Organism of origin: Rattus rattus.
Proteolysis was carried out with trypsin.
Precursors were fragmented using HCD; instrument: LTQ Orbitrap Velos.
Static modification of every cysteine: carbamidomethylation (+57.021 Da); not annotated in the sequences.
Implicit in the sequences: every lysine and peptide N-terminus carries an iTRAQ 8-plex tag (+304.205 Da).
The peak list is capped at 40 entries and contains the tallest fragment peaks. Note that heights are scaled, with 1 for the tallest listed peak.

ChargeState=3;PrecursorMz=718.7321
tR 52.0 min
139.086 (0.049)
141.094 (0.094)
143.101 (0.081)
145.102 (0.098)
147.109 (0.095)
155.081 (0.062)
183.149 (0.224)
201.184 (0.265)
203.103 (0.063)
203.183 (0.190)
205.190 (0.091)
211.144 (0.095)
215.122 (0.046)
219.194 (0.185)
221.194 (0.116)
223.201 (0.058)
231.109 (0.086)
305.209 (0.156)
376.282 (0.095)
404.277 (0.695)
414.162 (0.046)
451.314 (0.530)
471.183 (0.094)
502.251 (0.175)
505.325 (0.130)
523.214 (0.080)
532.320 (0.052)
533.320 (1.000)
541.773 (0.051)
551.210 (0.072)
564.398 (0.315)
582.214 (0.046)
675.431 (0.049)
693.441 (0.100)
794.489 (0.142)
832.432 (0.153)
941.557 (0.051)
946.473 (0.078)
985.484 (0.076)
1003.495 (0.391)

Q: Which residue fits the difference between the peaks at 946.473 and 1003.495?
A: Between the peaks lies a gap of 57.022, matching glycine (G), for which the residue mass is 57.021.

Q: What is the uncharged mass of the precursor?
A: Taking the proton mass 1.00728 off the m/z and then multiplying by 3 gives 2153.174 Da.

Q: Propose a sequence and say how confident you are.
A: VEPSDNGPLFTELK
Conf.: secure, 99%

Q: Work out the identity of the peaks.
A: 533.320 -> b2, 404.277 -> b1, 451.314 -> y1, 1003.495 -> b7, 564.398 -> y2, 183.149 -> internal PL-CO, 305.209 -> tag ion, 832.432 -> b5, 794.489 -> y4, 505.325 -> a2, 693.441 -> y3, 211.144 -> internal PL, 376.282 -> a1, 471.183 -> internal PSDNG, 946.473 -> b6, 985.484 -> b7-H2O, 155.081 -> internal GP, 941.557 -> y5, 675.431 -> y3-H2O, 414.162 -> internal PSDN

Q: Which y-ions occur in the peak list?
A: y1, y2, y3, y4 and y5.